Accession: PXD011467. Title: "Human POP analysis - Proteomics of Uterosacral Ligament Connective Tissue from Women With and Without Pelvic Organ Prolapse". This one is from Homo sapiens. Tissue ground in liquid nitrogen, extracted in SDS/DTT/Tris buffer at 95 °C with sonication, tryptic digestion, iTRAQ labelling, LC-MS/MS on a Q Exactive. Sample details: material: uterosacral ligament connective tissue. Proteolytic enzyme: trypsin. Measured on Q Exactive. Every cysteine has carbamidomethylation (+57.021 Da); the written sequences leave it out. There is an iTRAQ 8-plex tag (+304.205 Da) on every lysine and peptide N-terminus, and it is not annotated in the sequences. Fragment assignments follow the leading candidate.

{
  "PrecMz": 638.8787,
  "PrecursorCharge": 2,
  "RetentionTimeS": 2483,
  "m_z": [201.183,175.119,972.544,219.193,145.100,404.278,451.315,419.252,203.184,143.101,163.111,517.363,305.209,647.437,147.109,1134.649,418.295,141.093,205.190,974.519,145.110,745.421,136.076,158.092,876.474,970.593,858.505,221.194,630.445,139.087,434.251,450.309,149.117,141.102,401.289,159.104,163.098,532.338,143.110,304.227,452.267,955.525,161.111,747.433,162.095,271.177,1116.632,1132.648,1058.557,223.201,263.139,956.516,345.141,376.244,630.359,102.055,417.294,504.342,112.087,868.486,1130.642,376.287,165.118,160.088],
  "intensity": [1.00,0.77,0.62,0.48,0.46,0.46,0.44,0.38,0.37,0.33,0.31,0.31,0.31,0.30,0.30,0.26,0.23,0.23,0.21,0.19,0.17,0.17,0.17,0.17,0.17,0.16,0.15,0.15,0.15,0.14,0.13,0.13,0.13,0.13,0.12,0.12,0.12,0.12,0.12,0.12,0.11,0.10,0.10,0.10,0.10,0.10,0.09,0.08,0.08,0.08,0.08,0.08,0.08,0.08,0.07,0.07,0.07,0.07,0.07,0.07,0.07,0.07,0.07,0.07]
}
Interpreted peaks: y1 175.119, y3 401.289, y6 745.421, y7 858.505, b1 419.252, b2 532.338, b4 747.433, b5 876.474, y1-NH3 158.092, y2-NH3 271.177, a2 504.342, int(TNE) 345.141, imm(E) 102.055, imm(R-NH3) 112.087
Peptide call: NITNELLR [confident]
Elemental formula: C48[13C]7H97N16[15N]O17
Precursor error: -2.0 ppm
Matched intensity: 20%
Bonds covered: 5 of 7
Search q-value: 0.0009
From protein: Periplakin (PPL, O60437)
Organism: Homo sapiens
Order taken from the database: T3-N4